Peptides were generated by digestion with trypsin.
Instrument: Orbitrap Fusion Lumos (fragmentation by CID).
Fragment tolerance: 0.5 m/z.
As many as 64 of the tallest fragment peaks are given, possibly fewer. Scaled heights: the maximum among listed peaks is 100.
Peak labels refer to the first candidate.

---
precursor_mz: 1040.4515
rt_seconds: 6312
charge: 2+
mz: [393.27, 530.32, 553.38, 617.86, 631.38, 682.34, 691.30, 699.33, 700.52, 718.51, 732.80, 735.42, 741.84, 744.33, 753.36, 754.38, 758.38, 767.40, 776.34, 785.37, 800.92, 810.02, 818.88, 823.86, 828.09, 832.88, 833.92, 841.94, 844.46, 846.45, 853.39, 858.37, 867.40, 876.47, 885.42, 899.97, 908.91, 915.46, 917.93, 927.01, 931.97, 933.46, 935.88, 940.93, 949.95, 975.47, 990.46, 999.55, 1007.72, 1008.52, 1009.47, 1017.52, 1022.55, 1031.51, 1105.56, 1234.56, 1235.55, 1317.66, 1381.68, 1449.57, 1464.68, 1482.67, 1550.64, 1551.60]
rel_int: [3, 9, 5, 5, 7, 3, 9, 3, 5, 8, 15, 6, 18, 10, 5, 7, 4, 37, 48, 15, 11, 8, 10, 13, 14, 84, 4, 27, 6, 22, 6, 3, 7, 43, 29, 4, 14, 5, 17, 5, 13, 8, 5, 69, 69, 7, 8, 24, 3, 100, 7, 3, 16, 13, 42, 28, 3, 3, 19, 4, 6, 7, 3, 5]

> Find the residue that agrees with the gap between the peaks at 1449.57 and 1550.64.
The gap comes to 101.07. The residue that fits is threonine (T), residue mass 101.05.

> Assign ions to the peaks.
699.33 = y6; 975.47 = y8; 1234.56 = y11; 1449.57 = y13; 1550.64 = y14; 844.46 = y15^2; 393.27 = b1; 530.32 = b2; 631.38 = b3; 718.51 = b4; 933.46 = b6; 990.46 = b7; 1105.56 = b8; 1381.68 = b10; 691.30 = b10^2; 1482.67 = b11; 741.84 = b11^2; 785.37 = b12^2; 841.94 = b13^2; 885.42 = b14^2; 949.95 = b15^2; 700.52 = b4-18; 915.46 = b6-18; 1464.68 = b11-18; 876.47 = b14-18^2; 846.45 = y7 or b5; 1031.51 = parent-18^2; 1235.55 = y11 13C

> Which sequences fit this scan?
* (+229.16)-YHTSQSGDEM(+15.99)TSLSEY: 99%

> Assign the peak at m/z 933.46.
mz=933.46; ion=b6; description=the first 6 residues (YHTSQS), charge 1+

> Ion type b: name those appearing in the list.
b1, b2, b3, b4, b6, b7, b8, b10, b11, b12, b13, b14 and b15.